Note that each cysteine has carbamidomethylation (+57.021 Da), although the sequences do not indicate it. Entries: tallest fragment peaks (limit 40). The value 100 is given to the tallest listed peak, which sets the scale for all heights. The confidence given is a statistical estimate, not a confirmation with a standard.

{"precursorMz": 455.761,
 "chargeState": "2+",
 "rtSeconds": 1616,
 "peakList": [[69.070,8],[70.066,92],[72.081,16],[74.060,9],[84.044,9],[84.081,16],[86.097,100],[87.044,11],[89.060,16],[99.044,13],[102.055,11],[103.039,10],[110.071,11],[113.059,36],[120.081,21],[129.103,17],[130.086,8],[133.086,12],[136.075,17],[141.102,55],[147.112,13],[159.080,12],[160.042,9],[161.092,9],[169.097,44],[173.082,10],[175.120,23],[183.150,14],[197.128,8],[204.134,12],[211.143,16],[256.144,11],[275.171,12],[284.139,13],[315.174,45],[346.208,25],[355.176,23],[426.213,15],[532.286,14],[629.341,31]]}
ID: IPAPWAAGK
ID confidence: confident
Monoisotopic mass: 909.5072 Da; Intensity explained: 68%; Protein match: HECT domain E3 ubiquitin protein ligase 4 (Hectd4, E9Q2E4); Residues: 1060-1068; Species: Mus musculus; Precursor neutral mass: 909.507 Da; Order taken from the database: I1-P2
Peak assignments: 86.097 [imm L/I], 70.066 [imm P], 141.102 [internal-PA-CO], 315.174 [y6++], 169.097 [internal-PA], 629.341 [y6+], 346.208 [y4+], 355.176 [internal-APW], 129.103 [y1-H2O+], 211.143 [b2+], 84.081 [imm K-NH3], 426.213 [internal-APWA], 183.150 [a2+], 532.286 [y5+], 147.112 [y1+], 284.139 [internal-PW], 204.134 [y2+], 275.171 [y3+], 256.144 [internal-PW-CO], 130.086 [y1-NH3+]

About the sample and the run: Organism(s): Mus musculus. Sample conditions: material: cerebral cortex; genotype: 14-3-3θ S232A knock-in; sex: male; time: 3 months of age; extract: anti-14-3-3θ immunoprecipitation. Enzymatic digestion was performed using trypsin. MS2 spectra: HCD, acquired on LTQ Orbitrap Velos.